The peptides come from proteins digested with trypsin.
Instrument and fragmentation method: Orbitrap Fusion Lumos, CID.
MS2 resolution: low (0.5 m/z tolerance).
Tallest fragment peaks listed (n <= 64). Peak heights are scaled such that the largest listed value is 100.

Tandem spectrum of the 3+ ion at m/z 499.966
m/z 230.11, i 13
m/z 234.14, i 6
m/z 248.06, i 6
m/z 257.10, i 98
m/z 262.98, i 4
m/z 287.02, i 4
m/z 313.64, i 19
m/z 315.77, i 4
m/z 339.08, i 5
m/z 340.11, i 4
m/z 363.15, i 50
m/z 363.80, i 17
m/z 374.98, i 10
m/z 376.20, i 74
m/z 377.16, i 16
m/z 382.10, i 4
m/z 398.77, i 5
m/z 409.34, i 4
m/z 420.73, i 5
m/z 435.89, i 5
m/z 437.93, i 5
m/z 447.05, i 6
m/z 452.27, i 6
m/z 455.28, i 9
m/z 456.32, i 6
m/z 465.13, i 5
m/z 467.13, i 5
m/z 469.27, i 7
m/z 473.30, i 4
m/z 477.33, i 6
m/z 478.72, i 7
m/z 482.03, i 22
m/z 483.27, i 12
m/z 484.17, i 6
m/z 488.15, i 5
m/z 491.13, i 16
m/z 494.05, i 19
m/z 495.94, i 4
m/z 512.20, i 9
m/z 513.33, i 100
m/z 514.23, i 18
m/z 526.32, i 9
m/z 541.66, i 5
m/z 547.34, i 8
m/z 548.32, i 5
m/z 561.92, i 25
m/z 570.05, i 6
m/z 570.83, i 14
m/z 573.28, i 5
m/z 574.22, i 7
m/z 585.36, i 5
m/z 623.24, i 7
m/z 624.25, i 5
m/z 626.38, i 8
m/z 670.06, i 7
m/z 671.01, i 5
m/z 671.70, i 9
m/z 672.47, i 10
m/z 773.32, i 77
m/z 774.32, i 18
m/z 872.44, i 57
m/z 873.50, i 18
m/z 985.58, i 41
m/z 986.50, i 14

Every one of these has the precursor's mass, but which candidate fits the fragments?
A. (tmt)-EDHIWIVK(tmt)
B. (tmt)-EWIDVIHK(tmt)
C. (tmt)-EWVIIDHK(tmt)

(tmt)-EWIDVIHK(tmt), choice B. Match counts for b and y ions: 7 for A, 13 for B and 7 for C.

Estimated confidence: confident
Annotated peaks:
y2	513.33
y2(2+)	257.10
b4	773.32
y1	376.20
b5	872.44
y4(2+)	363.15
b6	985.58
b7(2+)	561.92
y3(2+)	313.64
prec-H2O(3+)	494.05
b4+i	774.32
y2+i	514.23
b5+i	873.50
y1+i	377.16
b6+i	986.50
y7(2+)	570.83
y3	626.38
y6(2+)	477.33
y5(2+)	420.73